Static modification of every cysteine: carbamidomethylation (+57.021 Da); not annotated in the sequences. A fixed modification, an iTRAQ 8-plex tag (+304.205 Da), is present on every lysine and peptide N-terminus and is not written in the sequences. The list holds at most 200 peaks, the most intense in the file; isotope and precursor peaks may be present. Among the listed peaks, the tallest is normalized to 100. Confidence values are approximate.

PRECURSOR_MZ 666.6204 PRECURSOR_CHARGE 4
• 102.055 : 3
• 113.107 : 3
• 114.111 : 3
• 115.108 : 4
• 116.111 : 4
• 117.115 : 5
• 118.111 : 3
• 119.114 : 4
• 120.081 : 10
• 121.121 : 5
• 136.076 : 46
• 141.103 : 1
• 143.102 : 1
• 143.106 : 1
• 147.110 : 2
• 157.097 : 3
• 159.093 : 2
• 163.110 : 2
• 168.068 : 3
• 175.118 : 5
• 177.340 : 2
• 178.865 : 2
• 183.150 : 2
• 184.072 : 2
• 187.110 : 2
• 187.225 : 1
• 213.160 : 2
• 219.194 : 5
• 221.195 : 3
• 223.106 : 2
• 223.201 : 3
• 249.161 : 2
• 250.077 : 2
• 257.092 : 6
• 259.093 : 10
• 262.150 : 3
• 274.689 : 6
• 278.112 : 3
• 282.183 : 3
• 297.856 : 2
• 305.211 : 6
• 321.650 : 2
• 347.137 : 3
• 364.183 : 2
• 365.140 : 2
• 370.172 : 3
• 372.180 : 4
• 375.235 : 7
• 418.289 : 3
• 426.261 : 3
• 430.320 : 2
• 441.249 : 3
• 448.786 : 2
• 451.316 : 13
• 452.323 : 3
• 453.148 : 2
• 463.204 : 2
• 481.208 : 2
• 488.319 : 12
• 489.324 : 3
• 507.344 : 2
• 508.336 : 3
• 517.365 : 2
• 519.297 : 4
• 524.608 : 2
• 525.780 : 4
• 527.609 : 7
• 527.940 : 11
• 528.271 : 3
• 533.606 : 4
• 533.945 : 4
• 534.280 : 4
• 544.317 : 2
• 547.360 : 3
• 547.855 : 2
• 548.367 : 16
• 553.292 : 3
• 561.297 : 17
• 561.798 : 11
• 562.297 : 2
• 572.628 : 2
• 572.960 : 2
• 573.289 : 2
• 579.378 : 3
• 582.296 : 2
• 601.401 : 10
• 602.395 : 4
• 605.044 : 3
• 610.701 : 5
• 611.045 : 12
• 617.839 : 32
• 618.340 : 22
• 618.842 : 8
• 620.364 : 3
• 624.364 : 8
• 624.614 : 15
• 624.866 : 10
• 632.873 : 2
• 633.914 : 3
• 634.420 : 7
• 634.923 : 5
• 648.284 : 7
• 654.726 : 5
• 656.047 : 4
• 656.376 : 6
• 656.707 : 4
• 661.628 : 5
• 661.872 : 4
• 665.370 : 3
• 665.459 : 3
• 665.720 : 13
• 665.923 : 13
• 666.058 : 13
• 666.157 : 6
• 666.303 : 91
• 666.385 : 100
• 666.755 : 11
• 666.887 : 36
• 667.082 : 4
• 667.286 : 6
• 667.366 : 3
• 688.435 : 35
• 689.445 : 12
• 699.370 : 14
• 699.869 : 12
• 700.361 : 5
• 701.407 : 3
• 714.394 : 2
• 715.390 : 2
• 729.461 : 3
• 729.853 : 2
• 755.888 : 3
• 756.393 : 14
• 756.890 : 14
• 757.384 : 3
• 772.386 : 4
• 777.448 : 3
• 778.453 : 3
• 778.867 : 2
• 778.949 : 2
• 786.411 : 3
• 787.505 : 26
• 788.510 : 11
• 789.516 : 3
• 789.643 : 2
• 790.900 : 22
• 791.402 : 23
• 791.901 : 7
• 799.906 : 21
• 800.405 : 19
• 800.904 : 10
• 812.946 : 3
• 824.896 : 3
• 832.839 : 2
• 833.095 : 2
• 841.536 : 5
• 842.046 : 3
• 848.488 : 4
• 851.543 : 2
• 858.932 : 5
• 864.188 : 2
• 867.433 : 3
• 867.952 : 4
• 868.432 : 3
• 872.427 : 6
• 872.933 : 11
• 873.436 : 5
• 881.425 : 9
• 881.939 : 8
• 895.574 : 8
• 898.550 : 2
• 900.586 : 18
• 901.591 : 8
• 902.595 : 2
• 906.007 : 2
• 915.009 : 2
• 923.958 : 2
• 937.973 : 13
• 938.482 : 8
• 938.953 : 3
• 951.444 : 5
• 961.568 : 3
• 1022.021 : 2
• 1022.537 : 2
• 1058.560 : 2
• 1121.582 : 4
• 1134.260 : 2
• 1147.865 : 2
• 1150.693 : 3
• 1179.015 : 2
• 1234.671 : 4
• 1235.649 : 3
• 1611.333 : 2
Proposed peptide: SVTDEDLTAM(+15.99)AGHILLQPK
Est. probability: 90%
Modifications: oxidation on M10
Formula: C102[13C]14H195N29[15N]2O37S
Calculated monoisotopic mass: 2662.4461 Da
Explained intensity: 11%
Bond coverage: 6 of 18
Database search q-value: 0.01
Organism: Phaeodactylum tricornutum
Measured neutral mass: 2662.452 Da
Order not fixed by the main ion series: S1-D6, L7-H13, L16-Q17
Peak identities: 451.316 -> y1, 548.367 -> y2, 274.689 -> y2++, 508.336 -> y6++, 951.444 -> b6, 824.896 -> b13++, 881.425 -> b14++, 937.973 -> b15++, 1058.560 -> b17++, 848.488 -> y13-NH3++, 906.007 -> y14-NH3++, 872.427 -> b14-H2O++, 102.055 -> immonium E, 305.211 -> tag ion, 113.107 -> reporter ion, 114.111 -> reporter ion, 115.108 -> reporter ion, 116.111 -> reporter ion, 117.115 -> reporter ion, 118.111 -> reporter ion, 119.114 -> reporter ion, 121.121 -> reporter ion, 452.323 -> y1 M+1, 872.933 -> b14-H2O++ M+1, 873.436 -> b14-H2O++ M+2, 938.482 -> b15++ M+1

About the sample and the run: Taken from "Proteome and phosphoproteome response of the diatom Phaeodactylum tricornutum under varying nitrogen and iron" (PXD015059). Source species: Phaeodactylum tricornutum. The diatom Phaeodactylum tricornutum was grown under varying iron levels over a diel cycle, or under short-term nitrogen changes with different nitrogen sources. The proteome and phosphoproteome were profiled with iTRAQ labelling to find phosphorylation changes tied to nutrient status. Recorded for this sample: material: cells. enzyme=trypsin. Note that the instrument was LTQ Orbitrap Velos.